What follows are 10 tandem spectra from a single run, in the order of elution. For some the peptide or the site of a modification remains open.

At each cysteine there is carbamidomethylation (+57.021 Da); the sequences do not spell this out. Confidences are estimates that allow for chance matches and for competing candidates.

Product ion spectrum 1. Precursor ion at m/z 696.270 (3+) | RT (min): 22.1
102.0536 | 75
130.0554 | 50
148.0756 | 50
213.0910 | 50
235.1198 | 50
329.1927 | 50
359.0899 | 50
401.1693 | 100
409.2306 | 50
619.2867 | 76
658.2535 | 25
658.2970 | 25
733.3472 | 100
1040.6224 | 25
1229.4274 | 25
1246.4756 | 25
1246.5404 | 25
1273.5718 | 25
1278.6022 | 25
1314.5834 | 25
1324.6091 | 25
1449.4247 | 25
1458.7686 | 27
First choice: REDFANETADDSEAGDSEE, low
Assignments: 102.0536 Imm-E; 401.1693 b(3); 619.2867 b(5); 733.3472 b(6); 1246.4756 b(11)-H2O

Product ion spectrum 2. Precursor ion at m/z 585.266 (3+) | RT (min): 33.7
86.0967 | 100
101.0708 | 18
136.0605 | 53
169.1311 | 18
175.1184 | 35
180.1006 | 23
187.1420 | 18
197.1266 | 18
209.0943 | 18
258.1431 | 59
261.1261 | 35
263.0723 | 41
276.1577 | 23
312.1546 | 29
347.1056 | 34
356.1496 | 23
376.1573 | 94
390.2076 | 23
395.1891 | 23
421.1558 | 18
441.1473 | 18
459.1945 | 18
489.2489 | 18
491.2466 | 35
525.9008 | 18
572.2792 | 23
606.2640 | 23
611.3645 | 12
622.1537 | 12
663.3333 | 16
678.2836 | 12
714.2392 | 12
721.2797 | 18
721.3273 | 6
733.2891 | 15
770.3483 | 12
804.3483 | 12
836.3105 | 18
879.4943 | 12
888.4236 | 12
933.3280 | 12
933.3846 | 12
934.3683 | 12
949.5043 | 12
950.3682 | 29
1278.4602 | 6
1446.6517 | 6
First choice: LM(ox)DLTTLNDDDTNEK, high
Assignments: 86.0967 Imm-L/I; 197.1266 b(2)-CH4SO; 258.1431 y(2)-H2O; 261.1261 b(2); 263.0723 internal M(ox)D; 276.1577 y(2); 312.1546 b(3)-CH4SO; 376.1573 b(3); 390.2076 y(3); 489.2489 b(4); 491.2466 y(4); 572.2792 b(5)-H2O; 606.2640 y(5); 721.2797 y(6); 836.3105 y(7); 933.3280 y(8)-NH3; 950.3682 y(8)

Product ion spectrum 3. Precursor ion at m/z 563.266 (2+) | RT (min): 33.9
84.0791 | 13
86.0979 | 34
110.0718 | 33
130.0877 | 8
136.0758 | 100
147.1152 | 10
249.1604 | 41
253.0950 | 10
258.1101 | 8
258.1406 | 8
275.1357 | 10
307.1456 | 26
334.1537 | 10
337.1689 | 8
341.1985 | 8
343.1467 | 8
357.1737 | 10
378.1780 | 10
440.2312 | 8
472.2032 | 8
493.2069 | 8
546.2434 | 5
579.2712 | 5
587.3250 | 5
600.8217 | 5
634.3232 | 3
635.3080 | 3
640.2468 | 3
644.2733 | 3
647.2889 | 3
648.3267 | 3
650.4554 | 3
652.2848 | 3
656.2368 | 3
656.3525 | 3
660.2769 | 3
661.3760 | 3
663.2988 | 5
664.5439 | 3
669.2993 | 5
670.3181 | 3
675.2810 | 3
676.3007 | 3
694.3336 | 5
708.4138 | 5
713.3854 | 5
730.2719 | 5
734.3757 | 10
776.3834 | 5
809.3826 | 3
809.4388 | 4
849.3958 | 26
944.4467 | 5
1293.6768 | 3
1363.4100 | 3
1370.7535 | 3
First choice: YLDGLADACK, high
Assignments: 84.0791 Imm-K-NH3; 86.0979 Imm-L/I; 130.0877 y(1)-NH3; 136.0758 Imm-Y; 147.1152 y(1); 249.1604 a(2); 258.1101 internal ADA; 307.1456 y(2); 378.1780 y(3); 493.2069 y(4); 546.2434 y(5)-H2O; 660.2769 y(6)-NH3; 734.3757 y(7); 849.3958 y(8); 944.4467 y(9)-H2O

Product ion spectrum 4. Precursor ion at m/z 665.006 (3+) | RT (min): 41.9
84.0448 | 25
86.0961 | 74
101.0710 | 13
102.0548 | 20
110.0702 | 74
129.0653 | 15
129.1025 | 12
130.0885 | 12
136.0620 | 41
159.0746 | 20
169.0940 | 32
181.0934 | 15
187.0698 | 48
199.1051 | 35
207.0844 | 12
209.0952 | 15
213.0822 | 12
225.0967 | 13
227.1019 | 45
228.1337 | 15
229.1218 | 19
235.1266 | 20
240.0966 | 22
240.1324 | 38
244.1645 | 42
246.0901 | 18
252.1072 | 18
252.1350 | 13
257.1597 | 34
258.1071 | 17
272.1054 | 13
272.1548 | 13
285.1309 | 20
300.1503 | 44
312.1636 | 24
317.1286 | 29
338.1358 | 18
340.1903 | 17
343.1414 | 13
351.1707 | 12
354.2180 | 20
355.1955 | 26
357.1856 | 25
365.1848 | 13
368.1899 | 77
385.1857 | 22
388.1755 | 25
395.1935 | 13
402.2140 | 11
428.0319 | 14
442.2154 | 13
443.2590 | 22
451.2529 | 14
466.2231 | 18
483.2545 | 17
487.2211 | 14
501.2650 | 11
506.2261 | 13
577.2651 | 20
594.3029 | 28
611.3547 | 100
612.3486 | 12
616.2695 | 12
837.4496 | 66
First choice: GEILGGMAAVEQPEPAAQPK, fairly high
Assignments: 84.0448 Imm-E-H2O; 86.0961 Imm-L/I; 101.0710 Imm-Q; 102.0548 Imm-E; 129.1025 y(1)-H2O; 130.0885 y(1)-NH3; 159.0746 a(2); 187.0698 b(2); 228.1337 internal LGG; 240.1324 internal PAA; 244.1645 y(2); 246.0901 internal GGM; 272.1548 a(3); 300.1503 b(3); 317.1286 internal GGMA; 354.2180 y(3)-H2O; 355.1955 y(3)-NH3; 368.1899 internal PAAQ; 395.1935 internal PEPA; 443.2590 y(4); 466.2231 internal PEPAA; 483.2545 y(9)++; 611.3547 y(6); 612.3486 y(6) isotope; 837.4496 y(8)

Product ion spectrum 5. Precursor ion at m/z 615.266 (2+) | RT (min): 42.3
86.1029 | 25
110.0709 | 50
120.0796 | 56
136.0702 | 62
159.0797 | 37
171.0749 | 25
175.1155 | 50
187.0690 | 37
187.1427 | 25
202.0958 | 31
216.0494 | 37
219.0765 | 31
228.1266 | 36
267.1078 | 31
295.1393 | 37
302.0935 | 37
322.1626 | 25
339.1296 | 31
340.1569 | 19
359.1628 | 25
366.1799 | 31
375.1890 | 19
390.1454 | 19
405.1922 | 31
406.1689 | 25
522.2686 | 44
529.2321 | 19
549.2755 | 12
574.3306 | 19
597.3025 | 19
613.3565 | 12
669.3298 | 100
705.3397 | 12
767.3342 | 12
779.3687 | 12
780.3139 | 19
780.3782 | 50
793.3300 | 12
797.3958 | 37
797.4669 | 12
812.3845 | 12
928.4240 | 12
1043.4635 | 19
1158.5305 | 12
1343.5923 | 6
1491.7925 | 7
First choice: ADDMQFFAER, high
Assignments: 120.0796 Imm-F; 159.0797 a(2); 175.1155 y(1); 187.0690 b(2); 295.1393 internal FF; 302.0935 b(3); 366.1799 internal FFA; 375.1890 y(3); 522.2686 y(4); 669.3298 y(5); 779.3687 y(6)-H2O; 780.3782 y(6)-NH3; 797.3958 y(6); 928.4240 y(7); 1043.4635 y(8); 1158.5305 y(9)

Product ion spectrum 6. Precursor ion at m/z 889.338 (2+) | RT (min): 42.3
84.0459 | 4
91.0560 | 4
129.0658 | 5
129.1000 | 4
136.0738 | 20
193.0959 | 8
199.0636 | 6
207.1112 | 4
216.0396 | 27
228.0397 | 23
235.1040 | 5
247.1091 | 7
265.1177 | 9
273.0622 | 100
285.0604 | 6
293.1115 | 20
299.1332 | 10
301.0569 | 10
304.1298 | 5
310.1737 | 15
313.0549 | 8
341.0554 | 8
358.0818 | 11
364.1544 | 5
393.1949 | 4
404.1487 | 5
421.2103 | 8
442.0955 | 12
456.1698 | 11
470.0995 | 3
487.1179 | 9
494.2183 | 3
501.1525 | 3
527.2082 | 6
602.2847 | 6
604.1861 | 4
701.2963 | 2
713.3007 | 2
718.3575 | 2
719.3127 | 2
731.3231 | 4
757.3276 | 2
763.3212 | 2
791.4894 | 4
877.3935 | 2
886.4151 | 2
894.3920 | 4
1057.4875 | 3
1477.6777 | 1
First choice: QSDTGTECADADGCYK, fairly high
Assignments: 84.0459 Imm-E-H2O; 129.1000 y(1)-H2O; 136.0738 Imm-Y; 199.0636 b(2)-NH3; 310.1737 y(2); 527.2082 y(4); 701.2963 b(7)-H2O; 713.3007 y(6); 719.3127 b(7)

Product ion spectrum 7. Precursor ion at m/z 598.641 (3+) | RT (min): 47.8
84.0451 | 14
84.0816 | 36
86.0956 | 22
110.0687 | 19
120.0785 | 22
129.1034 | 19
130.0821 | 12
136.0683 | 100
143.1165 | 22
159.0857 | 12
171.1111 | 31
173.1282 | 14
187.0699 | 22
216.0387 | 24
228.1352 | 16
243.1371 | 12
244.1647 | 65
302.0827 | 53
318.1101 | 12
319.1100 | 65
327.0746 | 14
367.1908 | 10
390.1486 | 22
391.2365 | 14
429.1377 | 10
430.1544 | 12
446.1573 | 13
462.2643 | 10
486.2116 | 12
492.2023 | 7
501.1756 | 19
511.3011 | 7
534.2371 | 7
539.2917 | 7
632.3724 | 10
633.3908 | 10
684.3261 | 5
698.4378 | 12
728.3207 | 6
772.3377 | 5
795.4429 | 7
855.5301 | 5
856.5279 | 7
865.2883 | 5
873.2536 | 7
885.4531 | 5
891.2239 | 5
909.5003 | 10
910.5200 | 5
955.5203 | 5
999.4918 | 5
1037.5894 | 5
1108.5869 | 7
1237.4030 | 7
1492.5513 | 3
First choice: AVGESLEAQNYGIAFPK, high
Assignments: 84.0451 Imm-E-H2O; 84.0816 Imm-K-NH3; 86.0956 Imm-L/I; 120.0785 Imm-F; 129.1034 y(1)-H2O; 130.0821 y(1)-NH3; 143.1165 a(2); 171.1111 b(2); 228.1352 b(3); 244.1647 y(2); 391.2365 y(3); 462.2643 y(4); 539.2917 b(6)-H2O; 632.3724 y(6); 795.4429 y(7); 885.4531 b(9); 909.5003 y(8); 999.4918 b(10); 1108.5869 y(10)

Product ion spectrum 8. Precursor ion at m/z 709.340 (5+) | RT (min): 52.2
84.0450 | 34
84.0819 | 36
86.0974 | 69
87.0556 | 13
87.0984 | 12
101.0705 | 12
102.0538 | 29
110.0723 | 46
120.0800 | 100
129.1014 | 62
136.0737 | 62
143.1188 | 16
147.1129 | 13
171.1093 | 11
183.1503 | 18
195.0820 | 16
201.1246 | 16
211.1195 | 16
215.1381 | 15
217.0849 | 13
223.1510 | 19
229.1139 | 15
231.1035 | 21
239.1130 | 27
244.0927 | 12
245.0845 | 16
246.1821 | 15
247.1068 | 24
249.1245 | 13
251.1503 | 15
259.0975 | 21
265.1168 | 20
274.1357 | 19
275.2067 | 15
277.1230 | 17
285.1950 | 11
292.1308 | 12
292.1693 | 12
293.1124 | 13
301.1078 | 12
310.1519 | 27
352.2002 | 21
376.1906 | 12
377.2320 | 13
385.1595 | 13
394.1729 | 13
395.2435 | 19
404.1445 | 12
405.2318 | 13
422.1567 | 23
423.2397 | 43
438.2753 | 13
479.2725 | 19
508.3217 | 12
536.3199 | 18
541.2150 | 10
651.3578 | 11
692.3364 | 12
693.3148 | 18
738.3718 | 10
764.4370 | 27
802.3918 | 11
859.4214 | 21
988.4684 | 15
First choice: IATHILDYQDEGKVEFFEGNFTEYEEYKK, fairly high
Assignments: 84.0450 Imm-E-H2O; 84.0819 Imm-K-NH3; 86.0974 Imm-L/I; 87.0556 Imm-N; 87.0984 Imm-L/I isotope; 101.0705 Imm-Q; 102.0538 Imm-E; 110.0723 Imm-H; 120.0800 Imm-F; 129.1014 y(1)-H2O; 136.0737 Imm-Y; 147.1129 y(1); 275.2067 y(2); 285.1950 internal GKV; 310.1519 internal ATH; 352.2002 internal THI; 376.1906 internal VEF; 395.2435 a(4); 404.1445 internal EYE-H2O; 405.2318 b(4)-H2O; 422.1567 internal EYE; 423.2397 b(4); 438.2753 y(3); 508.3217 a(5); 536.3199 b(5); 764.4370 b(7); 859.4214 y(6); 988.4684 y(7)

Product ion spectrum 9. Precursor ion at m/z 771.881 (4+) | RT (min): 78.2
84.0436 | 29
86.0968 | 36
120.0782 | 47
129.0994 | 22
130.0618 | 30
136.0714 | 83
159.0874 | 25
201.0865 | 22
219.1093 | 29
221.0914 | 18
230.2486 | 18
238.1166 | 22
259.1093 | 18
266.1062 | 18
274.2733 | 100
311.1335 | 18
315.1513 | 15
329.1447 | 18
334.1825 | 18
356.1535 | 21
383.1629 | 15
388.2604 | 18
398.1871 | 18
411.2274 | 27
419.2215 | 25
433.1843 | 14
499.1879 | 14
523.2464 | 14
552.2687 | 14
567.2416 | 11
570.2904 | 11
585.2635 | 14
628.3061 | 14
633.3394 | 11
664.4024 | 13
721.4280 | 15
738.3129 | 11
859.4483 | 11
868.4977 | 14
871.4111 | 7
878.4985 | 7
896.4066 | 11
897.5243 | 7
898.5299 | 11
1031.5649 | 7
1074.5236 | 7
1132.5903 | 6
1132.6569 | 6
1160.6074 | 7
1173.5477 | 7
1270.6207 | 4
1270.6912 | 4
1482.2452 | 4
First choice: YGYDISGPATTAQEAIQWTYFGYLAAVK, fairly high
Assignments: 84.0436 Imm-E-H2O; 86.0968 Imm-L/I; 120.0782 Imm-F; 129.0994 y(1)-H2O; 136.0714 a(1); 221.0914 b(2); 311.1335 internal AQE-H2O; 329.1447 internal AQE; 334.1825 internal GYL; 356.1535 a(3); 388.2604 y(4); 499.1879 b(4); 570.2904 internal PATTAQ; 664.4024 y(6); 721.4280 y(7); 738.3129 b(7)-H2O; 868.4977 y(8); 1031.5649 y(9); 1132.5903 y(10)

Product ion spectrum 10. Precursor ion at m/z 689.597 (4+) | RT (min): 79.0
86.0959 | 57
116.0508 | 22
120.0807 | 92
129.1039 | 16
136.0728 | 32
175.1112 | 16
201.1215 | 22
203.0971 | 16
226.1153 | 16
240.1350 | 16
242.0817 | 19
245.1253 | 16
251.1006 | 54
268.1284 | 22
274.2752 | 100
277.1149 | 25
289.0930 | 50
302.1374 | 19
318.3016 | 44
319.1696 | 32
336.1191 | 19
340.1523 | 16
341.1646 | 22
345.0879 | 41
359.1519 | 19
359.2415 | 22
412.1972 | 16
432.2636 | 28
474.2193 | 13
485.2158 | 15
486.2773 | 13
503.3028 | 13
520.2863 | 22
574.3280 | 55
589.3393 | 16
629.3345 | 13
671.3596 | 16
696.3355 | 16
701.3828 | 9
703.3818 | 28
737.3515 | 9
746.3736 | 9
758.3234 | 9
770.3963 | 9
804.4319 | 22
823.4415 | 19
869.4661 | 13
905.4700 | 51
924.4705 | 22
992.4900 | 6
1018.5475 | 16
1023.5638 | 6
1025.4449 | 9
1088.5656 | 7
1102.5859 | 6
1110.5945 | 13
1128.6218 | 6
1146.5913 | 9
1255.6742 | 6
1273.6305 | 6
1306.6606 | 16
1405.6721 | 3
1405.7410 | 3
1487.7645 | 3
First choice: GLFEAEDLFASAVVCGALTTEAALGSR, fairly high
Assignments: 86.0959 Imm-L/I; 120.0807 Imm-F; 245.1253 y(2)-NH3; 302.1374 y(3)-NH3; 319.1696 y(3); 432.2636 y(4); 486.2773 y(5)-NH3; 503.3028 y(5); 574.3280 y(6); 703.3818 y(7); 804.4319 y(8); 823.4415 y(17)-NH3++; 905.4700 y(9); 1018.5475 y(10); 1110.5945 y(22)-H2O++; 1128.6218 y(12)-H2O; 1146.5913 y(12); 1306.6606 y(13); 1405.7410 y(14); 1487.7645 y(15)-NH3

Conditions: Phosphopeptide enrichment by HAMMOC (hydroxy acid-modified metal oxide chromatography) followed by LC-MS/MS; some runs analyse a precipitate fraction. The digestion used trypsin.